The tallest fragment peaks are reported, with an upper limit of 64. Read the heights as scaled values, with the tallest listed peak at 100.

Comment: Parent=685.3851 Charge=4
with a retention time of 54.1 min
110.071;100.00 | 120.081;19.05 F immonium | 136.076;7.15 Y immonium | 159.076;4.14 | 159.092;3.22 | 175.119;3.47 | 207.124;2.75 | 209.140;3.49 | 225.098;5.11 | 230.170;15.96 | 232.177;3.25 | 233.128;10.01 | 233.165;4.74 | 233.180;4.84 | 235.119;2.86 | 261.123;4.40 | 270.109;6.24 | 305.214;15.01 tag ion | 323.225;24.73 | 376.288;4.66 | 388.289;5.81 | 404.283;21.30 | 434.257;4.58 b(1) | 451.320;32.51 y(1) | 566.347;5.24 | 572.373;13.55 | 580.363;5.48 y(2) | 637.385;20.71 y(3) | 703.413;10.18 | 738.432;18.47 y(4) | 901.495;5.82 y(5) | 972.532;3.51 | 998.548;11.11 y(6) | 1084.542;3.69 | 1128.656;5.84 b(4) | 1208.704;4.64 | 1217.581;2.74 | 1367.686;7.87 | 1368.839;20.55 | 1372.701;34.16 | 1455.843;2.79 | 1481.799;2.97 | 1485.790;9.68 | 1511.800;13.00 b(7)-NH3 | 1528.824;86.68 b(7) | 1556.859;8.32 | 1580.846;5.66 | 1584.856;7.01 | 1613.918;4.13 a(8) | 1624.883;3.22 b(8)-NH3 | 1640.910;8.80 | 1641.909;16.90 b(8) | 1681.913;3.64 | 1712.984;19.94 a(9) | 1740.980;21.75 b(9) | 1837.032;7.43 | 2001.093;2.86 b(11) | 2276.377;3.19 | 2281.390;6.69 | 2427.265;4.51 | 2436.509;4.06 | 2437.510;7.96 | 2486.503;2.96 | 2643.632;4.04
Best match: (tmtpro)-EFK(tmtpro)DREDLVPYTGEK(tmtpro)
Probability: 99%
Calculated monoisotopic mass: 2737.5108 Da
Precursor mass error: +0.2 ppm
Backbone bonds with an ion: 10 of 14

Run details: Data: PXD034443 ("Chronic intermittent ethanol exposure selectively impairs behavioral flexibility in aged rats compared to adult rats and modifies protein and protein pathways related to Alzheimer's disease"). The sample originates from Rattus norvegicus. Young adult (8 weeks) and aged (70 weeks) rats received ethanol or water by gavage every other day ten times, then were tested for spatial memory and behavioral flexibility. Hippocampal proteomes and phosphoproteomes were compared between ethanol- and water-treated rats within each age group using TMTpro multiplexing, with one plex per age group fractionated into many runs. Sample details: material: hippocampus; time: young adult (8 weeks old at start); tmt mix: ethanol gavage and water gavage rats; fraction: 23. Enzymatic digestion was performed using trypsin. Mass spectrometer: Q Exactive HF.